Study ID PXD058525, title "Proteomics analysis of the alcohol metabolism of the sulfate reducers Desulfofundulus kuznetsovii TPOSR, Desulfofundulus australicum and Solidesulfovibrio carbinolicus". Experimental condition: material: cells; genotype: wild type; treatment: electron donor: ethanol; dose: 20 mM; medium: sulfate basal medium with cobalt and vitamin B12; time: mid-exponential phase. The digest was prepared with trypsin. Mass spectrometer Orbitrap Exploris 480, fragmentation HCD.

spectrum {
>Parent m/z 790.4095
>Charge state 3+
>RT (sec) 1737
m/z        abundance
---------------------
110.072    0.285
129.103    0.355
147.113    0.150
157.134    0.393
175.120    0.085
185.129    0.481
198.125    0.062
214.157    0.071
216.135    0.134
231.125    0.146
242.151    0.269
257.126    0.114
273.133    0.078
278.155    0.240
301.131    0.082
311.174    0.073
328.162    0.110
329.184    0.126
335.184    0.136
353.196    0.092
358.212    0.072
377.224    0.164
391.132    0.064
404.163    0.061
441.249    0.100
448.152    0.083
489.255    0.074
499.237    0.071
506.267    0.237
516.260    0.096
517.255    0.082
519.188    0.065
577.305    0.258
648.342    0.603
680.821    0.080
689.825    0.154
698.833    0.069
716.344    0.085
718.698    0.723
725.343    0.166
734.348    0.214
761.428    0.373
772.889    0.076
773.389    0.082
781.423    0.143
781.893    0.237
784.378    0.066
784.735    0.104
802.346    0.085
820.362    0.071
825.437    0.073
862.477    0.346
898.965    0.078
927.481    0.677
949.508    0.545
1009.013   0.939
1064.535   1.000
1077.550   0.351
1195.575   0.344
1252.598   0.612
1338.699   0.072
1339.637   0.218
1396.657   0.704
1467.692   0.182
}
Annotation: 110.072 [imm(H)], 175.120 [y1], 198.125 [b2-18], 216.135 [b2], 335.184 [b3-18], 353.196 [b3], 499.237 [b4-17], 516.260 [b4], 718.698 [y18(3+)], 784.735 [precursor-17(3+)], 825.437 [y14(2+)], 898.965 [y15(2+)], 927.481 [y16(2+)], 1009.013 [y17(2+)], 1077.550 [y18(2+)]
What it could be:
1) SKHYGFSVLRDEIVEEYAAR (confidence 0.90)
Modified residues: none; Explained intensity: 27%; Cleavages seen: 6 of 19; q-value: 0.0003; Protein match: Peptidase M16 (C3Y92_01585, A0A4P6HFW0); Neutral mass: 2368.207 Da